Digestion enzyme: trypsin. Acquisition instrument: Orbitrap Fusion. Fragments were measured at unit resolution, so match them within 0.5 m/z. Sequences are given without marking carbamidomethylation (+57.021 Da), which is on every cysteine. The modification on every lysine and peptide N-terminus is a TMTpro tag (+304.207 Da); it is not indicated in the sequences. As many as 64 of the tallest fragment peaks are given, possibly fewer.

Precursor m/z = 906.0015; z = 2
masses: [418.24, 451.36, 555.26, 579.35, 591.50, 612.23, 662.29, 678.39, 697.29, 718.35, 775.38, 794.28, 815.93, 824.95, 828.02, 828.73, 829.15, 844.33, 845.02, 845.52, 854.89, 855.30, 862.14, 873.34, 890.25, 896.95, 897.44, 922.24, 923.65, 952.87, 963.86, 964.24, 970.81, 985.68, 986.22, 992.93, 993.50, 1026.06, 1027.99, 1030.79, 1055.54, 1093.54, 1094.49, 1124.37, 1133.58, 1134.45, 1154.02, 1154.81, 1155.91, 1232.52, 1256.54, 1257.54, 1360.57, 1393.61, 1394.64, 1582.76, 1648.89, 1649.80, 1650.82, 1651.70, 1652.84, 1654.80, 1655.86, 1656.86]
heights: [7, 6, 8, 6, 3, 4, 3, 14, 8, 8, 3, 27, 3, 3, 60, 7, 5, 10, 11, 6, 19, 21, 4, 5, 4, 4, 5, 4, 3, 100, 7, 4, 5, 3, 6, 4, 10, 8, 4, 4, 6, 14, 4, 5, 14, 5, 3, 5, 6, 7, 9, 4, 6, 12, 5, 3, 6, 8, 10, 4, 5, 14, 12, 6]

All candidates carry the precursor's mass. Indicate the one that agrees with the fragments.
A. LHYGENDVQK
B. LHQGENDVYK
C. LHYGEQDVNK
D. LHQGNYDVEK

A

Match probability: 99%
Peak labels:
451.36,y1
579.35,y2
678.39,y3
1093.54,y7
1256.54,y8
1393.61,y9
697.29,y9++
418.24,b1
555.26,b2
718.35,b3
1133.58,b7
1232.52,b8
1360.57,b9
896.95,p-H2O++
1094.49,y7 isotope
1134.45,b7 isotope
1257.54,y8 isotope
1394.64,y9 isotope